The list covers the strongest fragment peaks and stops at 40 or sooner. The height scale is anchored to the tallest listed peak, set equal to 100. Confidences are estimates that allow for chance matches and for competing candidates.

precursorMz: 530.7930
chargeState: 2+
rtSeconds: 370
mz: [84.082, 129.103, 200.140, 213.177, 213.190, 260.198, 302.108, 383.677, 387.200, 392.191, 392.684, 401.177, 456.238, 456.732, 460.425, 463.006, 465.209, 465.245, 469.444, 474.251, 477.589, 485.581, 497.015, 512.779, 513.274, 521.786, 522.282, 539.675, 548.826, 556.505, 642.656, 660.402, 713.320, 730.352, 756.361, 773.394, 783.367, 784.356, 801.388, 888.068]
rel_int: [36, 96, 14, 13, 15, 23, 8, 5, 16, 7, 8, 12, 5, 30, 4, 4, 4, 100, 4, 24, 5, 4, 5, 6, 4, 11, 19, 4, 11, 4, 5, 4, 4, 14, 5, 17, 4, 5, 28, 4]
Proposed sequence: REDKSNAKL [strong]
PTMs: none | Chemical formula: C43H77N15O16 | Theoretical neutral mass: 1059.5673 Da | Mass error: +3.9 ppm | Intensity explained: 57% | Bonds covered: 4 of 8 | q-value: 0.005 | Precursor neutral mass: 1059.571 Da | Residues the ladder does not order: R1-D3, K4-N6
What each peak is: {"immonium K-NH3": 84.08, "internal AK": 200.14, "y(2)": 260.20, "b(7)-H2O²⁺": 392.19, "b(7)-NH3²⁺": 392.68, "b(3)": 401.18, "b(8)-H2O²⁺": 456.24, "b(8)-NH3²⁺": 456.73, "b(8)²⁺": 465.25, "p-H2O²⁺": 521.79, "p-NH3²⁺": 522.28, "y(6)": 660.40, "b(6)-NH3": 713.32, "b(6)": 730.35, "a(7)": 773.39, "b(7)-NH3": 784.36, "b(7)": 801.39}

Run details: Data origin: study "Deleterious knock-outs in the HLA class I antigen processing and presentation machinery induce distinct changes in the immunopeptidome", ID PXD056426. Species: Homo sapiens. Sample conditions: strain: HAP1; material: cultured cells; extract: HLA class I immunopeptides (W6/32 immunoprecipitation). Protease: none. Instrument: Q Exactive HF; fragmentation: HCD.